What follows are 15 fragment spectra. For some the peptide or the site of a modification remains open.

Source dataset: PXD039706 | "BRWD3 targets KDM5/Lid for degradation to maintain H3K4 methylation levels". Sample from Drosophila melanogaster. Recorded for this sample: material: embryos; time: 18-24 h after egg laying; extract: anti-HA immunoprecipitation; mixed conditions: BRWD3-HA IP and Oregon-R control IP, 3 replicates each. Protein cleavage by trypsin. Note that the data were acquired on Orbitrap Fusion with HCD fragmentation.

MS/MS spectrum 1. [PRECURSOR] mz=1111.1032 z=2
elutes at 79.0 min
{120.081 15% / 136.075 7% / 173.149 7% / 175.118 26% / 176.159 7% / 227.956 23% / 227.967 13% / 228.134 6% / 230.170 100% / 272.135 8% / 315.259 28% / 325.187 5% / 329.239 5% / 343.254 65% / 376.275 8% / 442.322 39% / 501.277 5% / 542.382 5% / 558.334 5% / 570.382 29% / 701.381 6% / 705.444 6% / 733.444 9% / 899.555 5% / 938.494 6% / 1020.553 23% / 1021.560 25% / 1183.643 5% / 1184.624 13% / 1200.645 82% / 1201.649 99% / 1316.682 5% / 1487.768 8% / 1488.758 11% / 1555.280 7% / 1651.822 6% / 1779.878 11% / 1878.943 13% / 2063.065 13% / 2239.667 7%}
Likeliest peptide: (+229.16)-IVQYTADPINGFNAVVNR as its M+1 isotope (prob. 0.80); or (+229.16)-IVQYTADPINGFN(+0.98)AVVNR (prob. 0.10); or another sequence or form (prob. 0.10)
Organism: Drosophila melanogaster
Fragment ions, assuming the first:
120.081  F immonium
136.075  Y immonium
175.118  y1
228.134  internal-VQ
230.170  whole tag
272.135  y2-NH3
315.259  a1
325.187  internal-PIN
343.254  b1
442.322  b2
542.382  a3
558.334  y5
570.382  b3
705.444  a4
733.444  b4
1020.553  b7
1021.560  b7 13C
1200.645  y11
1201.649  y11 13C
1487.768  y14
1488.758  y14 13C

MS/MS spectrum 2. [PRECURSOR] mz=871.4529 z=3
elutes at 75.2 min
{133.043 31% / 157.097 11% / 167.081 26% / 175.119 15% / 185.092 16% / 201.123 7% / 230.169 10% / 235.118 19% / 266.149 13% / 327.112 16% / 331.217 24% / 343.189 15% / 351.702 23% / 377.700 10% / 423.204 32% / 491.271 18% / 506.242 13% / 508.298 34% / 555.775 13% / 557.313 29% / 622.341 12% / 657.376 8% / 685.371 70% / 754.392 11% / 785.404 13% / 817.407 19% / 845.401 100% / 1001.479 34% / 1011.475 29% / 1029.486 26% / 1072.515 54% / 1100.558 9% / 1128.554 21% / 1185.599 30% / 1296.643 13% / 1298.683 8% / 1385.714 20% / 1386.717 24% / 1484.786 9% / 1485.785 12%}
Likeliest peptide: (+229.16)-SPE(+14.02)QC(+57.02)PSVVSLLAESYNPHVR (prob. 0.50); or another sequence or form (prob. 0.50)
Fragment ions:
133.043  C(cam) immonium
157.097  internal-PS-CO
167.081  internal-PS-H2O
175.119  y1
185.092  internal-PS
201.123  internal-SL
230.169  whole tag
235.118  internal-PH
491.271  y4-NH3
508.298  y4
557.313  b3
622.341  y5
657.376  a4
685.371  b4
785.404  y6
817.407  a5
845.401  b5
1001.479  y8
1011.475  b7-H2O
1029.486  b7
1072.515  y9
1100.558  a8
1128.554  b8
1185.599  y10
1296.643  b10-H2O
1298.683  y11
1385.714  y12
1386.717  y12 13C
1484.786  y13
1485.785  y13 13C

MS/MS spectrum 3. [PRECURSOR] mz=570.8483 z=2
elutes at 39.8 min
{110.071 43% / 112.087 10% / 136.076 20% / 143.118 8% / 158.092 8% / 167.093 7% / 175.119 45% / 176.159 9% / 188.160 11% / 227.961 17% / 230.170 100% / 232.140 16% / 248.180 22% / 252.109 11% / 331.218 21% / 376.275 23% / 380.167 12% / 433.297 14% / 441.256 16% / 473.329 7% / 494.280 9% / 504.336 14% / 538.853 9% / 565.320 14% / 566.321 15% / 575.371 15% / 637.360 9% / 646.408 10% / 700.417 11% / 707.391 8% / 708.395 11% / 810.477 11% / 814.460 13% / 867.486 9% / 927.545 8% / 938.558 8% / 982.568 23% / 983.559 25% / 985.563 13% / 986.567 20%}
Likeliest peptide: (+229.16)-TYAAAGK(+229.16) as its M+1 isotope (prob. 0.99)
Organism: Drosophila melanogaster
Residues the ladder does not order: none
Fragment ions:
136.076  Y immonium
230.170  whole tag
331.218  b1
376.275  y1
433.297  y2
494.280  b2
504.336  y3
565.320  b3
566.321  b3 13C
575.371  y4
646.408  y5
707.391  b5
708.395  b5 13C

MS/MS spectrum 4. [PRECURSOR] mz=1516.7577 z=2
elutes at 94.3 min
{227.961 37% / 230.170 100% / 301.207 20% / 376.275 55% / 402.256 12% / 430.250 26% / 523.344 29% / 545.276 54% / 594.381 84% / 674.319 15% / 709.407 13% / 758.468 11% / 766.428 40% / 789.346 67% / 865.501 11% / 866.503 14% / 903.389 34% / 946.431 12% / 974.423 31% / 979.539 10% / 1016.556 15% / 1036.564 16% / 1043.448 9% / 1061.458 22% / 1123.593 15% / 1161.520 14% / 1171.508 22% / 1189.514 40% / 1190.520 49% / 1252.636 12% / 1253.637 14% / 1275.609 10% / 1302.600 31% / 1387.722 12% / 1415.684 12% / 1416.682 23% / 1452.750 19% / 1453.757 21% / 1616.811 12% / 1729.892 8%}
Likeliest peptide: (+229.16)-AEDEDNASQILYSIESGNVGDAFK(+229.16) as its M+2 isotope (prob. 0.99)
Organism: Drosophila melanogaster
Residues the ladder does not order: S13-I14
Fragment ions:
230.170  whole tag
301.207  b1
376.275  y1
402.256  a2
430.250  b2
523.344  y2
545.276  b3
594.381  y3
674.319  b4
709.407  y4
766.428  y5
789.346  b5
865.501  y6
866.503  y6 13C
903.389  b6
946.431  a7
974.423  b7
979.539  y7
1036.564  y8
1043.448  b8-H2O
1061.458  b8
1123.593  y9
1161.520  a9
1171.508  b9-H2O
1189.514  b9
1190.520  b9 13C
1252.636  y10
1253.637  y10 13C
1302.600  b10
1415.684  b11
1416.682  b11 13C
1452.750  y12
1453.757  y12 13C

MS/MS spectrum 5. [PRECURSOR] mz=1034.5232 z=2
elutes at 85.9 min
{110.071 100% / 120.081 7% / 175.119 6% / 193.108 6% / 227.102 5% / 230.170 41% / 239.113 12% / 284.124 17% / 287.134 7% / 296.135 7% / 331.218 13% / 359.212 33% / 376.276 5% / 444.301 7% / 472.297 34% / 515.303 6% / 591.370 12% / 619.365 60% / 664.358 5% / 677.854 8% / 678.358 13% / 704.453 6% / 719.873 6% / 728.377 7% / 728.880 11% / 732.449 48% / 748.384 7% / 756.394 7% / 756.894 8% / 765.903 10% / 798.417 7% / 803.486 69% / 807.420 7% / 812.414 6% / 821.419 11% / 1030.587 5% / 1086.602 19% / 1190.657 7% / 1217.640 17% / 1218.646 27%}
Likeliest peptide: (+229.16)-ELFIAPEGMHTGQFVY (prob. 0.99)
Error: -1.0 ppm
Termini: one end was not made by the enzyme
Residues the ladder does not order: P6-G8, Q13-Y16
Fragment ions:
110.071  H immonium
120.081  F immonium
227.102  internal-PE
230.170  whole tag
239.113  internal-HT
284.124  internal-PEG
287.134  internal-TGQ
296.135  internal-HTG
331.218  a1
359.212  b1
444.301  a2
472.297  b2
591.370  a3
619.365  b3
677.854  b10^2
678.358  b10^2 13C
704.453  a4
728.377  b11^2
728.880  b11^2 13C
732.449  b4
756.894  b12^2
803.486  b5
1086.602  b8
1217.640  b9

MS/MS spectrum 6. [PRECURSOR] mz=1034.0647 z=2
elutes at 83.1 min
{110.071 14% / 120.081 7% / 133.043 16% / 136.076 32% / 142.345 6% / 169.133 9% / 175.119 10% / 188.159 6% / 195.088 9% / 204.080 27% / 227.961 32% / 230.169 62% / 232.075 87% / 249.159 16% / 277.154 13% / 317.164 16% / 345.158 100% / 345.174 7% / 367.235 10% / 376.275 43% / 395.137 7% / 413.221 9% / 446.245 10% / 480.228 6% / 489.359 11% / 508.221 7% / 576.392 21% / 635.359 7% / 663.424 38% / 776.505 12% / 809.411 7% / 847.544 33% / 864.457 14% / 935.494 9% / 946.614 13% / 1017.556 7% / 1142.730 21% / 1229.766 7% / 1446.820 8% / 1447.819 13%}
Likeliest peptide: C(+57.02)AIYIGC(+57.02)SPVVAISSLK(+229.16) (prob. 0.99)
Error: +2.0 ppm
Organism: Drosophila melanogaster
Residues the ladder does not order: C1-A2, G6-C7, P9-V10
Fragment ions:
133.043  a1
136.076  Y immonium
204.080  a2
230.169  whole tag
232.075  b2
249.159  internal-IY-CO
277.154  internal-IY
317.164  a3
345.158  b3
367.235  internal-PVVA
376.275  y1
480.228  a4
489.359  y2
508.221  b4
576.392  y3
663.424  y4
776.505  y5
847.544  y6
946.614  y7
1142.730  y9
1229.766  y10
1446.820  y12
1447.819  y12 13C

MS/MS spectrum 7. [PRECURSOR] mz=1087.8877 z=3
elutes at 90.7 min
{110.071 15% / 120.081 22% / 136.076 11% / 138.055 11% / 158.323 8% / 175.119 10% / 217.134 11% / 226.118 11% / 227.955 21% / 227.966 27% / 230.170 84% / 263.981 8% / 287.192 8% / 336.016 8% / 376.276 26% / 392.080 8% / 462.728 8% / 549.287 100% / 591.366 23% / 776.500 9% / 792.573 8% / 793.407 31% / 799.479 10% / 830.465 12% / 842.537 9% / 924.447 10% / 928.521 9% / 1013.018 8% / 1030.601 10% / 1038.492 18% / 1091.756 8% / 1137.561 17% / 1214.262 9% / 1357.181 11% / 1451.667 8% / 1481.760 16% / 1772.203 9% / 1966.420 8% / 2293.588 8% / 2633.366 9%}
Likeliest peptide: (+229.16)-GFDPFMNVVLDDTVEEC(+57.02)K(+229.16)DNTK(+229.16) as its M+1 isotope (prob. 0.90)
Organism: Drosophila melanogaster
Residues the ladder does not order: F2-D3, P4-F5, L10-V14, E15-D19, N20-T21
Fragment ions:
120.081  F immonium
230.170  whole tag
287.192  b1
376.276  y1
549.287  b3
591.366  y3
793.407  b5
924.447  b6
1013.018  y13^2
1038.492  b7
1137.561  b8
1481.760  y8

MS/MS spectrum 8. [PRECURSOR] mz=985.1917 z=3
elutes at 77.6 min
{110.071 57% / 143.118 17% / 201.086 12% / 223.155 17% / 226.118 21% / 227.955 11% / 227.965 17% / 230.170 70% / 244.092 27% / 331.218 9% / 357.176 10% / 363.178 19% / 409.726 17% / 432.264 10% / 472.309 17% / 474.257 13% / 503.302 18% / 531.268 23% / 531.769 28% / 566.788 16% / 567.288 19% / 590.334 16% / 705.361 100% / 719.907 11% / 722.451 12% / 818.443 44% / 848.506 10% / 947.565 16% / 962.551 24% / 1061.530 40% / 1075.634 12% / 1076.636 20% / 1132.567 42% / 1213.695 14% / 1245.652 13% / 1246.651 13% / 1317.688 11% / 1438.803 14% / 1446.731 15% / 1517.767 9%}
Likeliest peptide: (+229.16)-TTASDLQDAIAEAPQHINK(+229.16)PEVF (prob. 0.99)
Error: -2.2 ppm
Organism: Drosophila melanogaster
Termini: one end was not made by the enzyme
Residues the ladder does not order: Q7-D8, A11-H16, K19-F23
Fragment ions:
110.071  H immonium
201.086  internal-AE
226.118  internal-PQ
230.170  whole tag
244.092  internal-QD
331.218  b1
357.176  internal-DLQ
363.178  internal-PQH
432.264  b2
472.309  internal-NK(+229.16)
503.302  b3
590.334  b4
705.361  b5
722.451  internal-HINK(+229.16)
818.443  b6
848.506  y5
947.565  internal-PQHINK(+229.16)
962.551  y6
1061.530  b8
1075.634  y7
1132.567  b9
1245.652  b10
1246.651  b10 13C

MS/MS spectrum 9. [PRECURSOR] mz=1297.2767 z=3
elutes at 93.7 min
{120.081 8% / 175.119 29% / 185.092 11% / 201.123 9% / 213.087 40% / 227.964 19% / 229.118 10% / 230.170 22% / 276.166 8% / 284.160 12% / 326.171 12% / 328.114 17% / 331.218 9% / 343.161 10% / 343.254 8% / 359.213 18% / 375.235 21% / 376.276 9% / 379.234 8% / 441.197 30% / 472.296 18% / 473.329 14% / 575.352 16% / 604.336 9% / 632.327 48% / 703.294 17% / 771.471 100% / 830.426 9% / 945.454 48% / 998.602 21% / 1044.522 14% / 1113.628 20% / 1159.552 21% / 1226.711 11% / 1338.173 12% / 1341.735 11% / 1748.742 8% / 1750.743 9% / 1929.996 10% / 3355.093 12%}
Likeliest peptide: (+229.16)-ELC(+57.02)PTDVDTEEDDPDPDLDFDIDNIPVSIVTR as its M+1 isotope (prob. 0.99)
Residues the ladder does not order: P4-T5, T9-D13, P14-F20, N24-I25, P26-V27, S28-I29
Fragment ions:
120.081  F immonium
175.119  y1
185.092  internal-DP-CO
201.123  internal-SI
213.087  internal-DP
229.118  internal-DL
230.170  whole tag
276.166  y2
284.160  internal-PVS
326.171  internal-PDL
328.114  internal-DDP
331.218  a1
343.161  internal-IDN
359.213  b1
375.235  y3
441.197  internal-DPDL
472.296  b2
575.352  y5
604.336  a3
632.327  b3
703.294  internal-PDLDFD
771.471  y7
830.426  b5
945.454  b6
998.602  y9
1044.522  b7
1113.628  y10
1159.552  b8
1226.711  y11
1341.735  y12
1748.742  b13

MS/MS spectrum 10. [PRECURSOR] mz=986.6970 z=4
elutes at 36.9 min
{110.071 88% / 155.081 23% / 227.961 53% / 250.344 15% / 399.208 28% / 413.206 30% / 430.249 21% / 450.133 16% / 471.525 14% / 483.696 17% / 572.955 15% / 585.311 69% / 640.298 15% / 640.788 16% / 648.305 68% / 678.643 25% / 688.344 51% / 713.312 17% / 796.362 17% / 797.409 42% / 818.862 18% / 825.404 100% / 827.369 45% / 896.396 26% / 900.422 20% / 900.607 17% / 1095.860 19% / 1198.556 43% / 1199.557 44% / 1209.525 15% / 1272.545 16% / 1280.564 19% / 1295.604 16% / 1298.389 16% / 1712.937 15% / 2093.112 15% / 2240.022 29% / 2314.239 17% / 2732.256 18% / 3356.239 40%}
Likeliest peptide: (+229.16)-AENSGHPGGEN(+0.98)GSTQHLESSGGPSSGPPNSNSNPANAGR (prob. 0.85); or another sequence or form (prob. 0.15)
Error: +0.9 ppm
Organism: Drosophila melanogaster
Residues the ladder does not order: A1-E2, N3-G5, P7-N11, G12-Q15, H16-P23, S24-G26, P28-S30, N31-N33, P34-R39
Fragment ions:
110.071  H immonium
155.081  internal-PG
399.208  y4-H2O
413.206  b6^2
430.249  b2
585.311  y6
640.788  b11^2
648.305  y13^2
688.344  b5
797.409  a6
818.862  b15-NH3^2
825.404  b6
827.369  b15^2
900.422  y9
1198.556  y12
1199.557  y12 13C
1209.525  b23^2
1280.564  b11
1295.604  y13

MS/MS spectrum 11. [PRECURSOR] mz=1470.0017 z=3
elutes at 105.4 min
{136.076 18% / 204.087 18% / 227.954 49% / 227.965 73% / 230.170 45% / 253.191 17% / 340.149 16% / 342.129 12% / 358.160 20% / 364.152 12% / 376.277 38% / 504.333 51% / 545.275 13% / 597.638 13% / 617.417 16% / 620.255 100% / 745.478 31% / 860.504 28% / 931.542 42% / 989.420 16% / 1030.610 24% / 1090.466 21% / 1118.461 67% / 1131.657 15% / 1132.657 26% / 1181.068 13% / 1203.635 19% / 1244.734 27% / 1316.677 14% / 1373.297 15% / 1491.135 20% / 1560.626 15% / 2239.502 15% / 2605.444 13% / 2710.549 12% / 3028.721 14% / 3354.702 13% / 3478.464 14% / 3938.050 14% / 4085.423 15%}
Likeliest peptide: (+229.16)-DC(+57.02)DPNTGEPESEEGYDDEYMLEDLELTVADQIQK(+229.16) as its M+2 isotope (prob. 0.90)
Residues the ladder does not order: D1-D3, P4-G7, P9-E12, E13-E25
Fragment ions:
136.076  Y immonium
230.170  whole tag
340.149  internal-LED-H2O
358.160  internal-LED
376.277  y1
504.333  y2
617.417  y3
620.255  b3
745.478  y4
860.504  y5
931.542  y6
989.420  b7
1030.610  y7
1090.466  a8
1118.461  b8
1131.657  y8
1132.657  y8 13C
1244.734  y9
1560.626  b12

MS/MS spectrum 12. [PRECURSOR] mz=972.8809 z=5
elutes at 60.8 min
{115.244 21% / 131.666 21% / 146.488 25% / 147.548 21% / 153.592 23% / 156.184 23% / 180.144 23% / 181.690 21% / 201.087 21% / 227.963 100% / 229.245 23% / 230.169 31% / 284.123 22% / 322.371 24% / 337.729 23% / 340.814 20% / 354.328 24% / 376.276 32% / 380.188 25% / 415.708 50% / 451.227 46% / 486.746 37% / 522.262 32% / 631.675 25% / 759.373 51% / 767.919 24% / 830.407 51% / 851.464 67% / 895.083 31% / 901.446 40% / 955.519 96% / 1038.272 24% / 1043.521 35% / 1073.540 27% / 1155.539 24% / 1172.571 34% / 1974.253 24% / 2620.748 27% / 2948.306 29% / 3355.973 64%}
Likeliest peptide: (+229.16)-EAEEAAAAAEQ(+0.98)AASEEK(+229.16)PGDQTNNTGEPADGQQEGADK(+229.16)K(+229.16) (prob. 0.15); or (+229.16)-EAEEAAAAAEQAASEEK(+229.16)PGDQTN(+0.98)NTGEPADGQQEGADK(+229.16)K(+229.16) (prob. 0.15); or (+229.16)-EAEEAAAAAEQAASEEK(+229.16)PGDQTNN(+0.98)TGEPADGQQEGADK(+229.16)K(+229.16) (prob. 0.15); or (+229.16)-EAEEAAAAAEQAASEEK(+229.16)PGDQTNNTGEPADGQQEGADK(+229.16)K(+229.16) as its M+1 isotope (prob. 0.10); or another sequence or form (prob. 0.45)
Fragment ions, assuming the first:
230.169  whole tag
284.123  internal-GEP
376.276  y1
759.373  b5
830.407  b6
851.464  y12^2
901.446  b7
1043.521  b9
1073.540  b17^2
1172.571  b10

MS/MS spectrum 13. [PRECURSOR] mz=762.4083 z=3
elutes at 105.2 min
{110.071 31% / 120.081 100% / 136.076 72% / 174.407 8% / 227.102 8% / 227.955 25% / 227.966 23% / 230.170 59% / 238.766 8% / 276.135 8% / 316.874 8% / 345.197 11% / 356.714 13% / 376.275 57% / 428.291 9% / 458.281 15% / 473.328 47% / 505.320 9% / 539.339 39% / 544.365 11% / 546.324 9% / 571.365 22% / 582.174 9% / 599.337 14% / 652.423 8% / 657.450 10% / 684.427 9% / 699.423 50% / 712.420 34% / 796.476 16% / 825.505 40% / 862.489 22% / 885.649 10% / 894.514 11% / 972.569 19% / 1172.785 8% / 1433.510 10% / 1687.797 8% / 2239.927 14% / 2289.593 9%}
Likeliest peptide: (+229.16)-DLIQYFQSYMNIYK(+229.16) as its M+1 isotope (prob. 0.98)
Organism: Drosophila melanogaster
Residues the ladder does not order: F6-N11
Fragment ions:
120.081  F immonium
136.076  Y immonium
230.170  whole tag
276.135  internal-FQ
345.197  b1
376.275  y1
458.281  b2
539.339  y2
571.365  b3
652.423  y3
699.423  b4
862.489  b5

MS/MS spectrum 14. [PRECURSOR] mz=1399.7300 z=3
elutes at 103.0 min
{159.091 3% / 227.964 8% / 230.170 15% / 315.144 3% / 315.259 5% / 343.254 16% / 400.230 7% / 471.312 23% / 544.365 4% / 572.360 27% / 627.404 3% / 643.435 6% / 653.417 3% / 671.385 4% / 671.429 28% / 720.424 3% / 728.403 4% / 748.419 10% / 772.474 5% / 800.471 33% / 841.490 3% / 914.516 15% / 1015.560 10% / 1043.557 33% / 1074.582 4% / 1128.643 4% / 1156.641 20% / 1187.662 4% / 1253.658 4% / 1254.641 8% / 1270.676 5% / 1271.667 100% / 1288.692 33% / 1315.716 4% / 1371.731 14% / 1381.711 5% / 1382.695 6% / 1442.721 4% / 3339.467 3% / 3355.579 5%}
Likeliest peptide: (+229.16)-QVSGFPGTAIQWGAIGDTGLVLENLGDNDTVIGGTLPQR as its M+1 isotope (prob. 0.60); or (+229.16)-QVSGFPGTAIQWGAIGDTGLVLEN(+0.98)LGDNDTVIGGTLPQR (prob. 0.25)
Organism: Drosophila melanogaster
Fragment ions, assuming the first:
159.091  W immonium
230.170  whole tag
400.230  y3
671.385  y6
720.424  a5
728.403  y7
748.419  b5
841.490  y8
1074.582  b9
1156.641  y11
1187.662  b10
1253.658  y12-NH3
1270.676  y12
1315.716  b11
1442.721  y14

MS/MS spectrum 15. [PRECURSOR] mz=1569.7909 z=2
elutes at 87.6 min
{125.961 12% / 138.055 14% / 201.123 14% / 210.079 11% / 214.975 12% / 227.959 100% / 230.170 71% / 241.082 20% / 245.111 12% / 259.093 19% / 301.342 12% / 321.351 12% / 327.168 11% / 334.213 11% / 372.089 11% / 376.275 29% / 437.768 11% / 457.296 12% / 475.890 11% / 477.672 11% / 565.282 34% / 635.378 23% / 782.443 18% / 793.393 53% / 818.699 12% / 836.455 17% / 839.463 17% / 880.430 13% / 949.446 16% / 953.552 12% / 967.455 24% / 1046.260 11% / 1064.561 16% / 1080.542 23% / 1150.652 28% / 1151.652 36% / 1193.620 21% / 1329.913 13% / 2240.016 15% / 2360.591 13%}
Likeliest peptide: (+229.16)-YGDLDSSLISYGPC(+57.02)QTPTLGFC(+57.02)VK(+229.16) as its M+2 isotope (prob. 0.90)
Organism: Drosophila melanogaster
Residues the ladder does not order: Y1-D3, L4-D5, S10-T16, P17-L19, C22-V23
Fragment ions:
230.170  whole tag
327.168  internal-QTP
376.275  y1
565.282  b3
635.378  y3
782.443  y4
793.393  b5
839.463  y5
880.430  b6
949.446  b7-H2O
967.455  b7
1080.542  b8
1150.652  y8
1151.652  y8 13C
1193.620  b9